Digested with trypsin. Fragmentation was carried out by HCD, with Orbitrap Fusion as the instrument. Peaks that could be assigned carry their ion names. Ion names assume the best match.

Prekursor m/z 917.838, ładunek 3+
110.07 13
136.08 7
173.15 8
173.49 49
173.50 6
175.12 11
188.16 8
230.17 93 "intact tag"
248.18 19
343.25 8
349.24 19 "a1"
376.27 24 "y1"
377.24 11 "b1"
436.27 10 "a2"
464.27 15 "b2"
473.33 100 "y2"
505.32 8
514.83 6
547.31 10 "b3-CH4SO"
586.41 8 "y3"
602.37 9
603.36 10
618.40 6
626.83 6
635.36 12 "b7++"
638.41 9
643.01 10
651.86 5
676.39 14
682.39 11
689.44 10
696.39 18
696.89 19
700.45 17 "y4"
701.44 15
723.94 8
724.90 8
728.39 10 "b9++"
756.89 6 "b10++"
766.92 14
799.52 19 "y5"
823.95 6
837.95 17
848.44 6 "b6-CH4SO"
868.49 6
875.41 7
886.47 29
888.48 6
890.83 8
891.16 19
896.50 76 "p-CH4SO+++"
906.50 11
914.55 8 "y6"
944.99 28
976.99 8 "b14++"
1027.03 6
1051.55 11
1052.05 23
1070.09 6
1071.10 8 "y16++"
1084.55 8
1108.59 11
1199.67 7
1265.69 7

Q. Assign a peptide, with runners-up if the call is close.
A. {"[+229.1629]-FSM[+15.9949]PGFK[+229.1629]GEGPEVDVNLPK[+229.1629]": "99%"}

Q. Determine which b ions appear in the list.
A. b1, b2, b7, b9, b10 and b14.

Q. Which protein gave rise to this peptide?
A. AHNAK nucleoprotein (AHNAK, A0ABB5UP96), residues 884 to 902 (other genes whose proteins hold it: 25).

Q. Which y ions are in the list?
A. y1, y2, y3, y4, y5, y6 and y16.